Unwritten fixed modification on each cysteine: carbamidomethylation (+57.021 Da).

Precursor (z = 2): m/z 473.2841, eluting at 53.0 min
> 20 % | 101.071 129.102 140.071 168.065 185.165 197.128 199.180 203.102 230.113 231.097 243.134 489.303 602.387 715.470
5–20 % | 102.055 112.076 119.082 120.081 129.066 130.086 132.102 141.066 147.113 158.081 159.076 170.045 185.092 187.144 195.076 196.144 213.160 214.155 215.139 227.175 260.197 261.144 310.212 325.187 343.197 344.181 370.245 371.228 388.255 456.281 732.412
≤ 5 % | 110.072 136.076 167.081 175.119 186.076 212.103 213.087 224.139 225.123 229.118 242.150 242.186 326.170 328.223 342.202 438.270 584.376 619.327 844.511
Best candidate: TELLTQLK
Posterior probability: 99%
Mods: none; Monoisotopic mass: 944.5542 Da; Precursor error: -0.6 ppm; Explained intensity: 72%; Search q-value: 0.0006; Neutral mass: 944.554 Da; Residues whose order the peaks leave open: none
Assigned peaks: [(203.102, "a2"), (231.097, "b2"), (715.470, "y6"), (243.134, "int(EL)"), (489.303, "y4"), (197.128, "int(LT-H2O)"), (602.387, "y5"), (230.113, "int(TQ)"), (101.071, "imm. Q"), (129.102, "y1-H2O"), (199.180, "int(LL-CO)"), (147.113, "y1"), (187.144, "int(LT-CO)"), (260.197, "y2"), (215.139, "int(LT)"), (227.175, "int(LL)"), (130.086, "y1-NH3"), (102.055, "imm. E"), (371.228, "y3-NH3"), (325.187, "int(LTQ-H2O)"), (343.197, "int(LTQ)"), (344.181, "b3"), (370.245, "y3-H2O"), (456.281, "int(LLTQ)"), (310.212, "int(LLT-H2O)"), (214.155, "int(QL-CO)"), (388.255, "y3"), (213.087, "b2-H2O"), (212.103, "int(TQ-H2O)"), (225.123, "int(EL-H2O)"), (844.511, "y7"), (242.150, "int(QL)"), (326.170, "b3-H2O"), (242.186, "y2-H2O"), (328.223, "int(LLT)"), (584.376, "y5-H2O")]

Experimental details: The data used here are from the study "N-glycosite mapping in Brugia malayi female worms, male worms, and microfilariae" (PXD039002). Species: Brugia malayi. Recorded for this sample: material: microfilariae; time: microfilariae; treatment: PNGase F deglycosylation in 18O water; extract: total tryptic peptides (no enrichment). Digestion was done with trypsin. MS instrument: Q Exactive | fragmentation: HCD.